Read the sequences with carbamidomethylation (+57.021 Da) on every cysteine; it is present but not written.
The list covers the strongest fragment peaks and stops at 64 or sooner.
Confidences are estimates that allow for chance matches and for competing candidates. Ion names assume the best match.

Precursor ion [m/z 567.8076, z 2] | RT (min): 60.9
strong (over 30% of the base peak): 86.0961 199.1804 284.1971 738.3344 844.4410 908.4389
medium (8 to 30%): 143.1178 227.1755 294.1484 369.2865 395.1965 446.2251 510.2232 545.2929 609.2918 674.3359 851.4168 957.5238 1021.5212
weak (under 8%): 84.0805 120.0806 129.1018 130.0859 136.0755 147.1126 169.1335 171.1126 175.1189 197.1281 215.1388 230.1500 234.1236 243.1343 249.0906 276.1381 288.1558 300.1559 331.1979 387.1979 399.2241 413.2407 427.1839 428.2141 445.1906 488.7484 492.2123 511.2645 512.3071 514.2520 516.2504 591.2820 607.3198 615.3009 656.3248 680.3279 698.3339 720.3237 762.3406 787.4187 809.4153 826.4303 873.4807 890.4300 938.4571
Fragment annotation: 147.1126 = y1 +K, 294.1484 = y2 +M(ox), 395.1965 = y3 +T, 510.2232 = y4 +D, 609.2918 = y5 +V, 738.3344 = y6 +E, 851.4168 = y7 +I, 908.4389 = y8 +G, 1021.5212 = y9 +L, 511.2645 = y9^2+, 227.1755 = b2 +IL, 284.1971 = b3 +G, 129.1018 = y1-H2O, 130.0859 = y1-NH3, 230.1500 = y2-CH4SO, 276.1381 = y2-H2O, 331.1979 = y3-CH4SO, 446.2251 = y4-CH4SO, 492.2123 = y4-H2O, 545.2929 = y5-CH4SO, 591.2820 = y5-H2O, 674.3359 = y6-CH4SO, 720.3237 = y6-H2O, 787.4187 = y7-CH4SO, 844.4410 = y8-CH4SO, 890.4300 = y8-H2O, 957.5238 = y9-CH4SO, 199.1804 = a2, 143.1178 = LG-CO internal, 171.1126 = LG internal, 215.1388 = IE-CO internal, 243.1343 = IE internal, 249.0906 = TM(ox) internal, 300.1559 = GIE internal, 399.2241 = GIEV internal, 413.2407 = LGIE internal, 445.1906 = EVDT internal, 84.0805 = K-NH3 immonium, 86.0961 = L/I immonium
Top candidate: ILGIEVDTM(ox)K
P(correct): 99%
Lower-ranked matches: none close
Molecular formula: C49H87N11O17S | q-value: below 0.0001 | Source protein: ADP,ATP carrier protein (KIW84_077087, A0A9D4W1I7) | Species: Pisum sativum | Neutral mass: 1133.601 Da | Residues the ladder does not order: none

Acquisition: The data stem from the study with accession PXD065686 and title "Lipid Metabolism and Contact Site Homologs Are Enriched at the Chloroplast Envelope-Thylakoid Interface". Origin (species): Lathyrus oleraceus. Conditions of this sample: material: chloroplast membrane fraction; extract: sucrose gradient membrane fraction, in-gel tryptic digest. The enzyme used for digestion was trypsin. The mass spectrometer used for acquisition was Orbitrap Eclipse.